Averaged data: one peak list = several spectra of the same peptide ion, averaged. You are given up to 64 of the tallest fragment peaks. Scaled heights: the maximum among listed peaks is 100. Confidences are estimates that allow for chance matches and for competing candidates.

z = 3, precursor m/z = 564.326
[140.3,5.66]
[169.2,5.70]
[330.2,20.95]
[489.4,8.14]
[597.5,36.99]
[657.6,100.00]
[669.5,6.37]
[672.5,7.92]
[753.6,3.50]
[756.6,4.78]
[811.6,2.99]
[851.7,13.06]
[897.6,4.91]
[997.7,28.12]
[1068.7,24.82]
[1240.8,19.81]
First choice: YITEVAFGGRPVIIR
Certainty: 0.60
Annotated peaks:
330.2	b6-H2O 2+
489.4	b4-H2O
597.5	y5
657.6	y12 2+
753.6	y6
997.7	y9-NH3
1068.7	y10-NH3

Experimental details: Sample source (organism): Zea mays. Fragment ions were generated by HCD. MS2 resolution: low (0.5 m/z tolerance).